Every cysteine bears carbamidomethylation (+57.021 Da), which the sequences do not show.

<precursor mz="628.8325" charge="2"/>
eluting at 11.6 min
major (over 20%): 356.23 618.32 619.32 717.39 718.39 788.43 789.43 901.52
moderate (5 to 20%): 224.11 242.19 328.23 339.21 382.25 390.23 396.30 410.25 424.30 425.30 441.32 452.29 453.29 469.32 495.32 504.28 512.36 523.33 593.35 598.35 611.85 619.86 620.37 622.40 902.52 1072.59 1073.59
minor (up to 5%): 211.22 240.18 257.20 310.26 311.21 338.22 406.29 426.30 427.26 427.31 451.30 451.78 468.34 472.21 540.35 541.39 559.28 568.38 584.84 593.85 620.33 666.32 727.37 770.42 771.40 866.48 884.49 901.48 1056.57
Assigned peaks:
| m/z | ion |
|---|---|
| 390.23 | y3 |
| 504.28 | y4 |
| 618.32 | y5 |
| 717.39 | y6 |
| 788.43 | y7 |
| 901.52 | y8 |
| 1072.59 | y10 |
| 593.35 | y11++ |
| 242.19 | b3 |
| 356.23 | b4 |
| 469.32 | b5 |
| 540.35 | b6 |
| 770.42 | y7-H2O |
| 884.49 | y8-NH3 |
| 224.11 | b3-H2O |
| 338.22 | b4-H2O |
| 339.21 | b4-NH3 |
| 452.29 | b5-NH3 |
| 523.33 | b6-NH3 |
| 622.40 | b7-NH3 |
| 328.23 | a4 |
| 441.32 | a5 |
| 512.36 | a6 |
| 619.86 | p-H2O++ |
| 619.32 | y5 isotope |
| 718.39 | y6 isotope |
| 789.43 | y7 isotope |
| 902.52 | y8 isotope |
Possible identities:
* ALGNLAVNNENK, probability 99%
Modified residues: none; Formula: C52H89N17O19; Monoisotopic mass: 1255.6521 Da; Precursor error: -1.3 ppm; Source protein: Vacuolar protein 8 (VAC8, P39968); Protein positions: 108-119; Species: Saccharomyces cerevisiae; Measured neutral mass: 1255.650 Da; Termini: one end was not made by the enzyme; Order taken from the database: E10-K12

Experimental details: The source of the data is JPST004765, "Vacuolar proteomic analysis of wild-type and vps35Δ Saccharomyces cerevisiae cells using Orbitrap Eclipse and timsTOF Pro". Sampled organism(s): Saccharomyces cerevisiae. Experimental condition: strain: BY4741; material: isolated vacuoles; genotype: wild type; time: stationary phase. The proteins underwent trypsin digestion. MS2 resolution: low (0.5 m/z tolerance).